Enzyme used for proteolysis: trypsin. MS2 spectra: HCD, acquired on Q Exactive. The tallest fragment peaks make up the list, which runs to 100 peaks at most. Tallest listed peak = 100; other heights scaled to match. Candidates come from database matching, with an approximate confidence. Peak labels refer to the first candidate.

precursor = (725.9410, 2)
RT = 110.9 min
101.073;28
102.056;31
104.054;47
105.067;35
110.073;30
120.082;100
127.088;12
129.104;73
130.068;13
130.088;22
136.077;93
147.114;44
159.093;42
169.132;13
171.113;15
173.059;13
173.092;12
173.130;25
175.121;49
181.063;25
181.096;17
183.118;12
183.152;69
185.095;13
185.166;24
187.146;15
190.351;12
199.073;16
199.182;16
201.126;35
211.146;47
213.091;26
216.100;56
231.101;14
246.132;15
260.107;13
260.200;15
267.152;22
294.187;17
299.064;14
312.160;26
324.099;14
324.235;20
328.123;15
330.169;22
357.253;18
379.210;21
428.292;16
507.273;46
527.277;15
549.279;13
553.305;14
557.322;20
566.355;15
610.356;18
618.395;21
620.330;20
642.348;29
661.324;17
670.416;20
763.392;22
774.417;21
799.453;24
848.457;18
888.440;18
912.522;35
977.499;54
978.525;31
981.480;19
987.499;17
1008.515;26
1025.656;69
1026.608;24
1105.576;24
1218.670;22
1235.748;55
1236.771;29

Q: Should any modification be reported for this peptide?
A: No, none to report.

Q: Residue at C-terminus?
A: K, that is, lysine.

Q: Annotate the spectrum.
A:
y1 +K	147.11
y2 +L	260.20
y3 +P	357.25
y4 +A	428.29
y5 +E	557.32
y6 +L	670.42
y7 +E	799.45
y11	1235.75
y11++	618.40
b2 +SQ	216.10
y1-H2O	129.10
y1-NH3	130.09
b2-NH3	199.07
imm(Q)	101.07
imm(E)	102.06

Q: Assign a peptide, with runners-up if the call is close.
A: SQPILLELEAPLK
Confidence: 99%

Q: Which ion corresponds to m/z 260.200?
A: The ion observed at m/z 260.200 is y2. It represents the last 2 residues (LK), charge 1+.